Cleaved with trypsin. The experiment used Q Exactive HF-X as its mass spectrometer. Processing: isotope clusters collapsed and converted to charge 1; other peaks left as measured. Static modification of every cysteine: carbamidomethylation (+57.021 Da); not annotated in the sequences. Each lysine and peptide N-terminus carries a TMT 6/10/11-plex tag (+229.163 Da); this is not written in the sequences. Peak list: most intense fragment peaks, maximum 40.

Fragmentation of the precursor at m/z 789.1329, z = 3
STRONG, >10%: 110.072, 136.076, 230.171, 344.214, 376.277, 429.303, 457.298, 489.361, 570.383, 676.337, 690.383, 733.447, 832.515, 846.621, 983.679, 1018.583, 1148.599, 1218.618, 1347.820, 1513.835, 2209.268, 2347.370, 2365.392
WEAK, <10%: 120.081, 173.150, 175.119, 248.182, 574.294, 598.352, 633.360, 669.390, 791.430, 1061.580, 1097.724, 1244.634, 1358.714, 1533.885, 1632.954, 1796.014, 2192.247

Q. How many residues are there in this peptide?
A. The peptide is 14 residues long.

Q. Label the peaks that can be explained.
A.
Imm-H: 110.07
Imm-Y: 136.08
intact tag: 230.17
b1: 344.21
y1: 376.28
a2: 429.30
b2: 457.30
y2: 489.36
b3: 570.38
b4: 733.45
b5: 832.52
y3: 846.62
y4: 983.68
b7: 1018.58
y5: 1097.72
y7: 1347.82
y9: 1533.89
y10: 1632.95
y11: 1796.01
parent: 2365.39

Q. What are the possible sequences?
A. NLLYVADSYNHKIK, 99%